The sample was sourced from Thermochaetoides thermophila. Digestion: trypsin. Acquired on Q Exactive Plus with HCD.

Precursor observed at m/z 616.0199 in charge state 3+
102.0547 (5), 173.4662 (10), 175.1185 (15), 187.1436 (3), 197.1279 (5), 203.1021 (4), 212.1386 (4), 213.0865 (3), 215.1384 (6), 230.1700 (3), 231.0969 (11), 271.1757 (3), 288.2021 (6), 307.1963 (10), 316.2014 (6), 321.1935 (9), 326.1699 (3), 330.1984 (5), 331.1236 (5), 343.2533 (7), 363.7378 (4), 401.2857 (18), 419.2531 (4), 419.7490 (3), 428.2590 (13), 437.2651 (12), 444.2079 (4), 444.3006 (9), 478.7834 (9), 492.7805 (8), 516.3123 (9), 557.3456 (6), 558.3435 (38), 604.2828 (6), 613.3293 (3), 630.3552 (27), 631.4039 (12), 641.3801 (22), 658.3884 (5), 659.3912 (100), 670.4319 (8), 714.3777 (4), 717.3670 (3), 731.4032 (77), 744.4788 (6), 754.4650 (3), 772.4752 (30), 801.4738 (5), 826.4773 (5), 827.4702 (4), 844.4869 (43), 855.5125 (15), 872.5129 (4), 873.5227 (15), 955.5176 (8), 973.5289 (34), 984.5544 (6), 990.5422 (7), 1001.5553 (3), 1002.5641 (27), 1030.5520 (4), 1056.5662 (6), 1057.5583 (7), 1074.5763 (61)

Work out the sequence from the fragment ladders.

Taking the precursor at m/z 616.0199 with its charge of 3+, we get a neutral mass of 1845.038 Da.

y ions read from the C-terminal end; the starting point is water plus a proton (19.018):
y1 175.1185: +156.1007 = R
y2 288.2021: +113.0836 = L/I
y3 401.2857: +113.0836 = L/I
y4 516.3123: +115.0266 = D
y5 630.3552: +114.0429 = N
y6 731.4032: +101.0480 = T
y7 844.4869: +113.0837 = L/I
y8 973.5289: +129.0420 = E
y9 1074.5763: +101.0474 = T
From: last y ion; to: whole peptide (MH+); difference: 771.47 = an open gap

b series, read from the N-terminus, beginning at a proton (1.007):
b1 343.2533: +342.2460 = L/I with the terminal +229.16
b2 444.3006: +101.0473 = T
b3 558.3435: +114.0429 = N
b4 659.3912: +101.0477 = T
b5 772.4752: +113.0840 = L/I
b6 873.5227: +101.0475 = T
b7 1002.5641: +129.0414 = E

The matching peptide is (+229.16)-LTNTLTELTNDILR; 1845.041 Da is its calculated mass. The masses do not tell L from I, so that choice is not read from the ladders.

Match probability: 0.99
Identified fragments: 659.39 = b4, 731.40 = y6, 1074.58 = y9, 844.49 = y7, 558.34 = b3, 973.53 = y8, 772.48 = b5, 630.36 = y5, 1002.56 = b7, 641.38 = b4-H2O, 401.29 = y3, 175.12 = y1, 855.51 = b6-H2O, 873.52 = b6, 231.10 = int(TE), 516.31 = y4, 444.30 = b2, 955.52 = y8-H2O, 343.25 = b1, 1057.56 = y9-NH3, 288.20 = y2, 984.55 = b7-H2O, 744.48 = a5, 1056.57 = y9-H2O, 215.14 = int(TL), 102.05 = E immonium, 197.13 = int(TL-H2O), 331.12 = int(TND), 826.48 = y7-H2O, 714.38 = y6-NH3, 203.10 = int(TE-CO), 444.21 = int(LTND), 271.18 = y2-NH3, 754.47 = b5-H2O, 613.33 = y5-NH3, 213.09 = int(TE-H2O), 187.14 = int(TL-CO), 230.17 = whole tag
Looks chimeric with: (+229.16)-VIDIMAEELGWDAR (3+), giving 557.35 = b3, 604.28 = y5, 670.43 = b4, 717.37 = y6, 801.47 = b5, 872.51 = b6, 1001.56 = b7